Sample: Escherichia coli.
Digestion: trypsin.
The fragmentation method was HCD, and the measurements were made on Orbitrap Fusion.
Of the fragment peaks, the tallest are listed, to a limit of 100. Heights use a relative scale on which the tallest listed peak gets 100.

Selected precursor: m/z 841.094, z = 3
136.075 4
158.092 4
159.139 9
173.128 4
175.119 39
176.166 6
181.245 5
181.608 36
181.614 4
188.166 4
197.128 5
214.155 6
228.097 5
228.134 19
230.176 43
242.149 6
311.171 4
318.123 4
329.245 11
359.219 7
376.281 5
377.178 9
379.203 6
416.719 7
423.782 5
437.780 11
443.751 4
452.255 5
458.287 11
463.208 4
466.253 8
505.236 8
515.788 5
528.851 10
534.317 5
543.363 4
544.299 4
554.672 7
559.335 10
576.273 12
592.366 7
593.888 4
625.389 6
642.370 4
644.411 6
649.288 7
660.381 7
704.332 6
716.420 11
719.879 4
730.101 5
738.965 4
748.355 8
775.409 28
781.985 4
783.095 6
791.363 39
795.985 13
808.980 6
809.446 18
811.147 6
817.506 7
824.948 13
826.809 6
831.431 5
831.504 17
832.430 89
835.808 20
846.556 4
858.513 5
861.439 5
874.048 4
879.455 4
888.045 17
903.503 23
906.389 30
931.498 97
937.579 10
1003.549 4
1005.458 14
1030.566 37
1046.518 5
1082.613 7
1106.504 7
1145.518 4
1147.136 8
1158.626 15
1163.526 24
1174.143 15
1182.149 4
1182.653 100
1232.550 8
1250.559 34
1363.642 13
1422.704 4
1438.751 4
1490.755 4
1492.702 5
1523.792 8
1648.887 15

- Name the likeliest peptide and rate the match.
  * [TMT6plex]-VETTDGVVQLSGTVDSQAQSDR (prob. 99%)

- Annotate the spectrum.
  158.092 is y1-NH3, 175.119 is y1, 214.155 is QL-CO internal, 228.134 is VQ internal, 242.149 is QL internal, 377.178 is y3, 458.287 is b2, 505.236 is y4, 559.335 is b3, 576.273 is y5, 642.370 is b4-H2O, 660.381 is b4, 704.332 is y6, 775.409 is b5, 791.363 is y7, 832.430 is b6, 903.503 is a7, 906.389 is y8, 931.498 is b7, 1005.458 is y9, 1030.566 is b8, 1106.504 is y10, 1145.518 is y11-H2O, 1158.626 is b9, 1163.526 is y11, 1232.550 is y12-H2O, 1250.559 is y12, 1363.642 is y13

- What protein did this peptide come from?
  Osmotically-inducible protein Y (osmY, P0AFH8), residues 159 to 180.

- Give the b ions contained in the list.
  b2, b3, b4, b5, b6, b7, b8 and b9.

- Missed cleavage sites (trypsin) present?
  No missed sites.